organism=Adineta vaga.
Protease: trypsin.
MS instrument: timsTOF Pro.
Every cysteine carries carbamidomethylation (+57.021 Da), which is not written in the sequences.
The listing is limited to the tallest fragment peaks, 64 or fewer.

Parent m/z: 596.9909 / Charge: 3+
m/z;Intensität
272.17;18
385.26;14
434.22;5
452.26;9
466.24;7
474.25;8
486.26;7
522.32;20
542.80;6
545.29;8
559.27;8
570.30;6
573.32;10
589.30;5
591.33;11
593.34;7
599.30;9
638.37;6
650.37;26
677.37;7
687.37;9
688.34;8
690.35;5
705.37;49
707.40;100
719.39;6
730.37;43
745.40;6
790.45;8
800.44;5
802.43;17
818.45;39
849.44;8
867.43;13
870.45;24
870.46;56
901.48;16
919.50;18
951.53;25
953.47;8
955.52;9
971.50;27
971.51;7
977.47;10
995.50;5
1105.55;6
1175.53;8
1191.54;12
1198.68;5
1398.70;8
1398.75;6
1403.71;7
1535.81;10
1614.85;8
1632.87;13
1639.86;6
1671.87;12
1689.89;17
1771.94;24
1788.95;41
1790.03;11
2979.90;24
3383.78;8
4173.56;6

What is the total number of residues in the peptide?
17 residues in total.

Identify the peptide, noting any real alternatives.
VGPHTVNITYGGAHIPR
Conf.: confident
Other contenders: nothing close

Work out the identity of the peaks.
ion	m/z
y2	272.17
y3	385.26
b5-H2O	474.25
y9^2+	486.26
y4	522.32
y10^2+	542.80
b11^2+	570.30
b6-H2O	573.32
b6	591.33
y6	650.37
a7	677.37
b7-H2O	687.37
b7-NH3	688.34
b7	705.37
y7	707.40
b8-H2O	800.44
b8	818.45
y8	870.46
b9-H2O	901.48
b9	919.50
y9	971.50
y13	1398.75
y14	1535.81
b16	1614.85
y15	1632.87
y16-H2O	1671.87
y16	1689.89
prec	1788.95

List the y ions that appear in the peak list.
y2, y3, y4, y6, y7, y8, y9, y10, y13, y14, y15 and y16.

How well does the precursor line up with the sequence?
The calculated value is m/z 596.9883, and the resulting error is +4.3 ppm.

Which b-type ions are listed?
b6, b7, b8, b9, b11 and b16.